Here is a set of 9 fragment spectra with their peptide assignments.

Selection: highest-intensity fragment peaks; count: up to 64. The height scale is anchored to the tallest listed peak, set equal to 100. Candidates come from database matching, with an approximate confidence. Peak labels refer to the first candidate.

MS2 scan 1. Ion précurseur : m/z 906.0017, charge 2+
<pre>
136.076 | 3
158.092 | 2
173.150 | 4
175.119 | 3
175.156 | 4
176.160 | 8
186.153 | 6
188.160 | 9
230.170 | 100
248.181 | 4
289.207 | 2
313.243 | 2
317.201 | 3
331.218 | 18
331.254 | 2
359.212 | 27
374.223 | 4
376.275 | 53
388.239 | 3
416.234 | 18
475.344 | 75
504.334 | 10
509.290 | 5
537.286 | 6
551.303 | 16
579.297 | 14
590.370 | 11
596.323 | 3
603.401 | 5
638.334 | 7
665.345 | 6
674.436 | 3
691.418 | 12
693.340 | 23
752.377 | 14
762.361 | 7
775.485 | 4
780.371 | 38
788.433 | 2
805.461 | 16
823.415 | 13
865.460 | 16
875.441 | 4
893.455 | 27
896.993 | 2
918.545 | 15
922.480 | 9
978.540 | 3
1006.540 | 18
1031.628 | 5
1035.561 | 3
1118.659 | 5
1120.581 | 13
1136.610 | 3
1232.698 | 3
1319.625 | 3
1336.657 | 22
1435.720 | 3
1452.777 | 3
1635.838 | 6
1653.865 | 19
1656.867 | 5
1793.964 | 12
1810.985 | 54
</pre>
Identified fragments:
376.275,y1 +K(tmt)
475.344,y2 +V
590.370,y3 +D
691.418,y4 +T
805.461,y5 +N
918.545,y6 +L
1031.628,y7 +L
1118.659,y8 +S
1232.698,y9 +N
1452.777,y11 +GY
359.212,b1 +(tmt)-E
416.234,b2 +G
579.297,b3 +Y
693.340,b4 +N
780.371,b5 +S
893.455,b6 +L
1006.540,b7 +L
1120.581,b8 +N
1336.657,b10 +TD
1435.720,b11 +V
788.433,y5-NH3
762.361,b5-H2O
875.441,b6-H2O
1319.625,b10-NH3
331.218,a1
388.239,a2
551.303,a3
665.345,a4
752.377,a5
865.460,a6
978.540,a7
896.993,precursor-H2O²⁺
1810.985,precursor
136.076,Imm-Y
230.170,intact tag
Proposed peptide: (tmt)-EGYNSLLNTDVK(tmt) - very strong, 99%

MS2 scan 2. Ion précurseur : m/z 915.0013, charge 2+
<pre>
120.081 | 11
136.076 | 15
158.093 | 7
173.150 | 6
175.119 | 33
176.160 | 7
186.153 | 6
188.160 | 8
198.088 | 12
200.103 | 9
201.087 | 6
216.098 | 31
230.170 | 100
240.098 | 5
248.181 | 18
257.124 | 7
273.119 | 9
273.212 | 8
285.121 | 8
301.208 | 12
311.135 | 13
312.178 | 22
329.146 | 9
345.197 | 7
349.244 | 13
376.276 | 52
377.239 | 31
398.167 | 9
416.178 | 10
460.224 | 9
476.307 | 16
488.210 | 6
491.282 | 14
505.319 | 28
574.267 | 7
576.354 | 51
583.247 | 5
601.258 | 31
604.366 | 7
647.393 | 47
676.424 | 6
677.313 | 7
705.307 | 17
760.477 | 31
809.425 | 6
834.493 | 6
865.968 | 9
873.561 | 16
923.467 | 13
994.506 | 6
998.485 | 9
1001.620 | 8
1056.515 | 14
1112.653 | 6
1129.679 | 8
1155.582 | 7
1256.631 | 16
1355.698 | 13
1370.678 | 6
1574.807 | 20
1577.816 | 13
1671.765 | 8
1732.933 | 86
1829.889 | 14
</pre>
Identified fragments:
376.276,y1 +K(tmt)
505.319,y2 +E
576.354,y3 +A
647.393,y4 +A
760.477,y5 +L
873.561,y6 +L
1001.620,y7 +Q
1129.679,y8 +Q
201.087,b2 +(ac)-AS
329.146,b3 +Q
416.178,b4 +S
601.258,b6 +QG
1112.653,y8-NH3
311.135,b3-H2O
398.167,b4-H2O
583.247,b6-H2O
273.119,internal SQG
230.170,intact tag
Proposed peptide: (ac)-ASQSQGVQQLLAAEK(tmt) - very strong, 99%

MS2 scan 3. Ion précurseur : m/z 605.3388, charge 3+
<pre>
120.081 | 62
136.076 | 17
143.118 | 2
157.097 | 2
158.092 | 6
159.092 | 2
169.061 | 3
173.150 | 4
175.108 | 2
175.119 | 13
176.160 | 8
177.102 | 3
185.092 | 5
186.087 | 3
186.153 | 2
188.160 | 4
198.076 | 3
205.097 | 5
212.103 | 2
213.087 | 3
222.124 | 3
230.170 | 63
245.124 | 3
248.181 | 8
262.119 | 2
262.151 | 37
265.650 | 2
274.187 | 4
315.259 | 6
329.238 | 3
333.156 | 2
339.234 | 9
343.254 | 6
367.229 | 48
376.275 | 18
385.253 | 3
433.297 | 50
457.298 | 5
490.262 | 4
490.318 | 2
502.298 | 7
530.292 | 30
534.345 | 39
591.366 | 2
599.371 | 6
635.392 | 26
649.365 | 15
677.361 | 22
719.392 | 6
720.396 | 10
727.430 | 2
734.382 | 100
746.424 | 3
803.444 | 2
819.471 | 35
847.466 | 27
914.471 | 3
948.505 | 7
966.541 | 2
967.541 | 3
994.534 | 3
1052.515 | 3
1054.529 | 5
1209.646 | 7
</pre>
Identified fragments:
376.275,y1 +K(tmt)
433.297,y2 +G
534.345,y3 +T
635.392,y4 +T
967.541,y7 +FGQ
367.229,b1 +(tmt)-H
530.292,b2 +Y
265.650,b2²⁺
677.361,b3 +F
734.382,b4 +G
847.466,b5 +L
994.534,b6 +F
746.424,y5-NH3
803.444,y6-NH3
339.234,a1
502.298,a2
649.365,a3
819.471,a5
966.541,a6
158.092,internal GQ-CO
177.102,internal FG-CO
186.087,internal GQ
205.097,internal FG
333.156,internal FGQ
120.081,Imm-F
136.076,Imm-Y
230.170,intact tag
Proposed peptide: (tmt)-HYFGLFGQTTGK(tmt) - very strong, 99%

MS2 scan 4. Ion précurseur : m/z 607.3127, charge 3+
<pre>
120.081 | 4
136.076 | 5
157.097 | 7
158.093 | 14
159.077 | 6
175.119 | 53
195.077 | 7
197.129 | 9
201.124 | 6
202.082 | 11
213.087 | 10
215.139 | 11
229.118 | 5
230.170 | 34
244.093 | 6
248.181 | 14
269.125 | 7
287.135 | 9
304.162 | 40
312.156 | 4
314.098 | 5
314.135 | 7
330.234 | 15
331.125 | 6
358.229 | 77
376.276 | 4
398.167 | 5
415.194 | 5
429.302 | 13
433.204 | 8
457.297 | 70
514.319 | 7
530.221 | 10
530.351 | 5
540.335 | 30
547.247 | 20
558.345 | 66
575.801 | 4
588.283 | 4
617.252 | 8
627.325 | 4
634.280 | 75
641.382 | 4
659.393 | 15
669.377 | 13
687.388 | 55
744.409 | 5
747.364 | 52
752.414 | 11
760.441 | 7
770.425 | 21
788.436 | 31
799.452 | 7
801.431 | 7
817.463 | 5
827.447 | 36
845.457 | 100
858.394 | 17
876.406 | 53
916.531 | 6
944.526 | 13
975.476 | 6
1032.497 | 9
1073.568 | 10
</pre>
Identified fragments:
175.119,y1 +R
304.162,y2 +E
433.204,y3 +E
547.247,y4 +N
634.280,y5 +S
747.364,y6 +L
876.406,y7 +E
975.476,y8 +V
1032.497,y9 +G
358.229,b1 +(tmt)-Q
457.297,b2 +V
558.345,b3 +T
687.388,b4 +E
788.436,b5 +T
845.457,b6 +G
944.526,b7 +V
1073.568,b8 +E
158.093,y1-NH3
287.135,y2-NH3
415.194,y3-H2O
530.221,y4-NH3
617.252,y5-NH3
858.394,y7-H2O
540.335,b3-H2O
669.377,b4-H2O
770.425,b5-H2O
827.447,b6-H2O
330.234,a1
429.302,a2
530.351,a3
659.393,a4
760.441,a5
817.463,a6
916.531,a7
157.097,internal GV
159.077,internal TG
201.124,internal VT
202.082,internal SN
229.118,internal VE
244.093,internal NE
331.125,internal SNE
230.170,intact tag
Proposed peptide: (tmt)-QVTETGVELSNEER - very strong, 99%

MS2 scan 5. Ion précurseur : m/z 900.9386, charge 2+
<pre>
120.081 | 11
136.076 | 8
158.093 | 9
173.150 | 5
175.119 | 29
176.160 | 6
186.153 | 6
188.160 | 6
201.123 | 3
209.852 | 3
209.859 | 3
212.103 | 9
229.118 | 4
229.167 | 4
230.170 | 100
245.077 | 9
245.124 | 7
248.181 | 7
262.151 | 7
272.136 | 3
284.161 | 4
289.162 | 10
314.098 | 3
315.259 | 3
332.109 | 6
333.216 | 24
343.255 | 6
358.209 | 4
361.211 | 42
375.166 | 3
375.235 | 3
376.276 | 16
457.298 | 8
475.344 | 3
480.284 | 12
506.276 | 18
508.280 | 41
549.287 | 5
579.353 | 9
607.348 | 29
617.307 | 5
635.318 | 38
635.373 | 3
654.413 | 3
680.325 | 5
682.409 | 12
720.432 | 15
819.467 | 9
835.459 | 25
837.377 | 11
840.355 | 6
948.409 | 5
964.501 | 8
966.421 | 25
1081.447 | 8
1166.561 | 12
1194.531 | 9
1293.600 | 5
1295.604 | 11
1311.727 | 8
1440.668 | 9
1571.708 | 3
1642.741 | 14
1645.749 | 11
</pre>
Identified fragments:
175.119,y1 +R
262.151,y2 +S
375.235,y3 +L
506.276,y4 +M
635.318,y5 +E
837.377,y7 +SD
966.421,y8 +E
1081.447,y9 +D
1194.531,y10 +L
1293.600,y11 +V
1440.668,y12 +F
361.211,b1 +(tmt)-M
508.280,b2 +F
607.348,b3 +V
720.432,b4 +L
835.459,b5 +D
964.501,b6 +E
1166.561,b8 +SD
1295.604,b9 +E
158.093,y1-NH3
245.124,y2-NH3
358.209,y3-NH3
617.307,y5-H2O
948.409,y8-H2O
333.216,a1
480.284,a2
579.353,a3
201.123,internal LS
229.118,internal LD
245.077,internal DE
314.098,internal DES-H2O
332.109,internal DES
120.081,Imm-F
230.170,intact tag
Proposed peptide: (tmt)-MFVLDESDEMLSR - very strong, 99%

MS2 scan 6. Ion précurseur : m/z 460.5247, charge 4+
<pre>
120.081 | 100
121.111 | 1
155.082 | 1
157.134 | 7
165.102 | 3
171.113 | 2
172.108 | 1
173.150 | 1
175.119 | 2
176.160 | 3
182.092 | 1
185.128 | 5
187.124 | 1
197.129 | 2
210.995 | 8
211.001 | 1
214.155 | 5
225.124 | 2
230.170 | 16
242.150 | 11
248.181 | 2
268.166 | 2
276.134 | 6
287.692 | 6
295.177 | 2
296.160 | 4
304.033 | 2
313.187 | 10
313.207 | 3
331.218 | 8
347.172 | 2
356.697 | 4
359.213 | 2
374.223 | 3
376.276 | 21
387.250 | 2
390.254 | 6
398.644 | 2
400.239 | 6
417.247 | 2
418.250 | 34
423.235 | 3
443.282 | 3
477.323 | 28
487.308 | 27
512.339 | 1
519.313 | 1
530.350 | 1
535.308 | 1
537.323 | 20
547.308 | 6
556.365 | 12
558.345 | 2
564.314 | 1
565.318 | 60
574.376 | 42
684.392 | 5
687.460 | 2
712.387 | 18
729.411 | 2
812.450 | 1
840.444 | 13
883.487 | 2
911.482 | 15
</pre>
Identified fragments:
376.276,y1 +K(tmt)
477.323,y2 +T
574.376,y3 +P
287.692,y3²⁺
687.460,y4 +I
331.218,b1 +(tmt)-T
418.250,b2 +S
565.318,b3 +F
712.387,b4 +F
840.444,b5 +Q
911.482,b6 +A
556.365,y3-H2O
400.239,b2-H2O
547.308,b3-H2O
390.254,a2
537.323,a3
684.392,a4
812.450,a5
883.487,a6
157.134,internal AL-CO
185.128,internal AL
214.155,internal LQ-CO
242.150,internal LQ
276.134,internal FQ
313.187,internal QAL
347.172,internal FQA
120.081,Imm-F
230.170,intact tag
Proposed peptide: (tmt)-TSFFQALQIPTK(tmt) - very strong, 99%

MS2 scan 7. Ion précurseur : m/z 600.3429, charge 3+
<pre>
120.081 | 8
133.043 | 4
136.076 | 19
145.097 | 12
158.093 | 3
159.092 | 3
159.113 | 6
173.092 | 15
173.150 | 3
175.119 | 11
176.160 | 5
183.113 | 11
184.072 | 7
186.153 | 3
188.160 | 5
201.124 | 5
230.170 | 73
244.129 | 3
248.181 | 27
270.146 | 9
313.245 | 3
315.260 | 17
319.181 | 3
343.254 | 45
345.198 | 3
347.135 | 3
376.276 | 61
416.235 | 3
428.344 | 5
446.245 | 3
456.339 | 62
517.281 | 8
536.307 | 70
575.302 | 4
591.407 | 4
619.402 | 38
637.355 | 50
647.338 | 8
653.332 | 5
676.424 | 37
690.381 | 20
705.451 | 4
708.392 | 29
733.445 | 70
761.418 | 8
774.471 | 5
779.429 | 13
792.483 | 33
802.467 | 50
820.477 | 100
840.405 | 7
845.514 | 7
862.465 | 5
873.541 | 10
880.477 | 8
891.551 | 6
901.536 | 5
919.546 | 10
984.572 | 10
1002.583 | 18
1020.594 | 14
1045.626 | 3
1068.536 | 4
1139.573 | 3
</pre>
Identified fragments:
376.276,y1 +K(tmt)
536.307,y2 +C(cam)
637.355,y3 +T
319.181,y3²⁺
708.392,y4 +A
779.429,y5 +A
880.477,y6 +T
343.254,b1 +(tmt)-I
456.339,b2 +I
619.402,b3 +Y
676.424,b4 +G
733.445,b5 +G
820.477,b6 +S
919.546,b7 +V
1020.594,b8 +T
690.381,y4-H2O
761.418,y5-H2O
862.465,y6-H2O
802.467,b6-H2O
901.536,b7-H2O
1002.583,b8-H2O
315.260,a1
428.344,a2
591.407,a3
705.451,a5
792.483,a6
891.551,a7
145.097,internal TA-CO
173.092,internal TA
183.113,internal VT-H2O
201.124,internal VT
244.129,internal GSV
133.043,Imm-C(cam)
136.076,Imm-Y
230.170,intact tag
Proposed peptide: (tmt)-IIYGGSVTAATC(cam)K(tmt) - very strong, 99%

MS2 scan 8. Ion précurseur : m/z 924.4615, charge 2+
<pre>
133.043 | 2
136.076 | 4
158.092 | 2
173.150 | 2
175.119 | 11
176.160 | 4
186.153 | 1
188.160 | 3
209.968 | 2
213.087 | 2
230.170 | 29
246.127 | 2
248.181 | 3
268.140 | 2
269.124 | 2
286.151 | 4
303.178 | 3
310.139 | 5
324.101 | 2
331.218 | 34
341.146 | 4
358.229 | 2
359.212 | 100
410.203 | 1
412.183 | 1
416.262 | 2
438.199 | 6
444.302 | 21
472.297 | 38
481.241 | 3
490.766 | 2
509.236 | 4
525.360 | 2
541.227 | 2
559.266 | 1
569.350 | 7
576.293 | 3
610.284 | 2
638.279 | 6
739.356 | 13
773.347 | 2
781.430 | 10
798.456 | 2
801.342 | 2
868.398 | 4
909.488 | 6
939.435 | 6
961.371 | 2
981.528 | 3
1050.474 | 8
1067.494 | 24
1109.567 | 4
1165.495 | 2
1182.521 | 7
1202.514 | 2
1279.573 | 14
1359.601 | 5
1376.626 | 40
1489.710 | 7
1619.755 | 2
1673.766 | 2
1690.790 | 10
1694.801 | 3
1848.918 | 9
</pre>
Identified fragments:
175.119,y1 +R
303.178,y2 +Q
416.262,y3 +I
576.293,y4 +C(cam)
739.356,y5 +Y
868.398,y6 +E
939.435,y7 +A
1067.494,y8 +Q
1182.521,y9 +D
1279.573,y10 +P
1376.626,y11 +P
1489.710,y12 +L
359.212,b1 +(tmt)-E
472.297,b2 +L
569.350,b3 +P
781.430,b5 +PD
909.488,b6 +Q
1109.567,b8 +AE
158.092,y1-NH3
286.151,y2-NH3
559.266,y4-NH3
1050.474,y8-NH3
1165.495,y9-NH3
1359.601,y11-NH3
331.218,a1
444.302,a2
213.087,internal PD
310.139,internal PPD
324.101,internal YC(cam)
341.146,internal PDQ
412.183,internal PDQA
438.199,internal PPDQ
509.236,internal PPDQA
541.227,internal PDQAE
638.279,internal PPDQAE
133.043,Imm-C(cam)
136.076,Imm-Y
230.170,intact tag
Proposed peptide: (tmt)-ELPPDQAEYC(cam)IQR - very strong, 99%

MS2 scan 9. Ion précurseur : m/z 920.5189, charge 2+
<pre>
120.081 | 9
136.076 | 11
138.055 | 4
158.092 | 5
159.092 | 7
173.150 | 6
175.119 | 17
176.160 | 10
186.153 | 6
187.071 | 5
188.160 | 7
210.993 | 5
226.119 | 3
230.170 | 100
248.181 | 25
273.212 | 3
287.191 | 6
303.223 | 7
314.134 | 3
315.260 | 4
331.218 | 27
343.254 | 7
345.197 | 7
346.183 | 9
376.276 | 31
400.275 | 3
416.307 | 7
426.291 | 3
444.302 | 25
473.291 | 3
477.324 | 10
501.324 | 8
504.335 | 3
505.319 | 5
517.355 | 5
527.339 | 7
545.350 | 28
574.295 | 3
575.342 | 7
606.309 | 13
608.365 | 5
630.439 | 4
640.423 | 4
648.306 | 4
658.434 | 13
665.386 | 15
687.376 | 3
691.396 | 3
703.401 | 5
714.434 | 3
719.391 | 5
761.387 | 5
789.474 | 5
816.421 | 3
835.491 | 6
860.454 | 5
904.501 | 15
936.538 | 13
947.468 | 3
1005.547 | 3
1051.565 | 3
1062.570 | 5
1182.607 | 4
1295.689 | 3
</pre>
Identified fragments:
376.276,y1 +K(tmt)
477.324,y2 +T
608.365,y3 +M
665.386,y4 +G
835.491,y6 +GI
936.538,y7 +T
1051.565,y8 +D
1182.607,y9 +M
1295.689,y10 +I
331.218,b1 +(tmt)-T
444.302,b2 +L
545.350,b3 +T
658.434,b4 +I
789.474,b5 +M
904.501,b6 +D
1005.547,b7 +T
1062.570,b8 +G
426.291,b2-H2O
527.339,b3-H2O
640.423,b4-H2O
303.223,a1
416.307,a2
517.355,a3
630.439,a4
230.170,intact tag
Proposed peptide: (tmt)-TLTIMDTGIGMTK(tmt) - very strong, 99%

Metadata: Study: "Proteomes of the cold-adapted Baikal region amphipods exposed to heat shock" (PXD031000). The study compares the proteome response to acute heat shock in three amphipod species, two cold-adapted endemics and one widespread Holarctic species. Animals acclimated at 6 °C were exposed to 24.6 °C or kept at 6 °C for 24 h, with additional pre-exposure controls and a pooled reference, multiplexed by TMT 10-plex labelling. Recorded for this sample: organism: Eulimnogammarus cyaneus; material: whole body; mixed conditions: heat shock (24.6 °C, 24 h), control 6 °C before and after exposition, pooled reference. Digested with trypsin. Run on Q Exactive. Fragment m/z values are singly charged equivalents where a charge could be assigned, and as recorded otherwise.